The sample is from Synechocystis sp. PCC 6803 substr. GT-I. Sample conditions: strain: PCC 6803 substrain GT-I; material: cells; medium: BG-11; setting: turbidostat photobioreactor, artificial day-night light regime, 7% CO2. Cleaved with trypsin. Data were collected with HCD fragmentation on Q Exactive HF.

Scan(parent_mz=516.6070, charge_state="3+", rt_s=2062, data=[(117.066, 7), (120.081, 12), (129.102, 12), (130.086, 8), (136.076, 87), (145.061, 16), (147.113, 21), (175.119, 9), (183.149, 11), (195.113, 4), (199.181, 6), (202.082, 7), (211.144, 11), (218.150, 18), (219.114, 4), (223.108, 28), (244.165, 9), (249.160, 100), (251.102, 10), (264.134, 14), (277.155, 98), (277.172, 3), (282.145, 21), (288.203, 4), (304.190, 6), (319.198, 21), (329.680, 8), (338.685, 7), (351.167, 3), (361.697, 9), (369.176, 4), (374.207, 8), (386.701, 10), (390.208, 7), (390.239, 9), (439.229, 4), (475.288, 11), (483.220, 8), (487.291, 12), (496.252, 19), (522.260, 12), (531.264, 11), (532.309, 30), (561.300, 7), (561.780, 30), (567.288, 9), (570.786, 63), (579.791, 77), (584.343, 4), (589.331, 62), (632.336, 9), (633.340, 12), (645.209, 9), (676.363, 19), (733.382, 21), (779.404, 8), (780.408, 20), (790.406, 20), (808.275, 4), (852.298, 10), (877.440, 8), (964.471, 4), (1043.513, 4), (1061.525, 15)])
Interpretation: YLIPPSSGGSGGGVTAK
Confidence in the match: 0.99
Runners-up: none in contention
PTMs: none
Chemical formula: C68H110N18O23
Calculated mass: 1546.7991 Da
Precursor mass error: +0.0 ppm
Bonds covered: 14 of 16
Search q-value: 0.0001
Species: Synechocystis sp.
Fragment assignments:
- 249.160: a2
- 277.155: b2
- 136.076: immonium Y
- 579.791: y14^2
- 570.786: y14-H2O^2
- 589.331: y7
- 532.309: y6
- 147.113: y1
- 733.382: y9
- 319.198: y3
- 282.145: int. PPS
- 790.406: y10
- 676.363: y8
- 218.150: y2
- 145.061: int. SG
- 1061.525: y13
- 264.134: int. PPS-H2O
- 487.291: b4
- 522.260: y13-H2O^2
- 129.102: y1-H2O
- 183.149: int. IP-CO
- 475.288: y5
- 211.144: int. IP
- 531.264: y13^2
- 386.701: y10-H2O^2
- 390.239: b3
- 877.440: y11
- 483.220: int. PPSSGG
- 329.680: y8-H2O^2
- 130.086: y1-NH3
- 117.066: int. SG-CO
- 202.082: int. SGG
- 338.685: y8^2
- 964.471: y12
- 584.343: b5
- 369.176: int. PPSS
- 195.113: int. PP
- 1043.513: y13-H2O